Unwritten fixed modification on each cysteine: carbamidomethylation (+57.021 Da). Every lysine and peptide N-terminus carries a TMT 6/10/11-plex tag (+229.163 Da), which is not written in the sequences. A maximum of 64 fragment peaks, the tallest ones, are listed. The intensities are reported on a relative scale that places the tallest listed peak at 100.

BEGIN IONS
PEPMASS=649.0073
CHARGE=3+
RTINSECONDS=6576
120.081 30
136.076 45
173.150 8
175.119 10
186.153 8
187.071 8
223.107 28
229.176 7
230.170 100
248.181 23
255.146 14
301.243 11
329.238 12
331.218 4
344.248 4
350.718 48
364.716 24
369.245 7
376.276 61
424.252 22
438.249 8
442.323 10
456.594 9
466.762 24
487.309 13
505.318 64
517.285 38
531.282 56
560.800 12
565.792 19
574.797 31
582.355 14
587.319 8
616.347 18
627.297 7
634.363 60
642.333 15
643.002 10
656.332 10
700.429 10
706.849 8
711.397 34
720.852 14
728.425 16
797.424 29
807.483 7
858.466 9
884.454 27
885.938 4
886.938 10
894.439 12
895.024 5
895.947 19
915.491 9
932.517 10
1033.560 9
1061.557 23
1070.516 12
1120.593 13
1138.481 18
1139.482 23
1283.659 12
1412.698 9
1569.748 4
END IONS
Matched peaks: {"y1 +K": 376.276, "y2 +E": 505.318, "y3 +E": 634.363, "y4 +Y": 797.424, "y5 +S": 884.454, "y7 +GE": 1070.516, "b4": 728.425, "b4++": 364.716, "b5++ +F": 438.249, "b6 +G": 932.517, "b6++": 466.762, "b7 +E": 1061.557, "b7++": 531.282, "b8++ +S": 574.797, "b9++ +Y": 656.332, "b10++ +E": 720.852, "b11 +E": 1569.748, "y2-H2O": 487.309, "y3-H2O": 616.347, "b3-NH3": 582.355, "b4-NH3": 711.397, "b5-NH3": 858.466, "b6-NH3": 915.491, "b8-H2O++": 565.792, "a4": 700.429, "a7": 1033.560, "prec-H2O+++": 643.002, "int. GE": 187.071, "imm. F": 120.081, "imm. Y": 136.076, "cleaved tag": 230.170}
Best hit: RVNEFGESYEEK, 0.99
Formula: C80[13C]8H135N19[15N]2O28; Calculated mass: 1943.9995 Da; Matched intensity: 64%; Taxon: Homo sapiens

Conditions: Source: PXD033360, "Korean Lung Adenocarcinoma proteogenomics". Species sampled: Homo sapiens. Sample conditions: material: lung tissue; clinical group: never-smoker lung adenocarcinoma without EGFR or ALK alteration; extract: tryptic peptides, high-pH reversed-phase fraction, global proteome; fraction: 20. Enzyme used for proteolysis: trypsin. Setup: Q Exactive, HCD.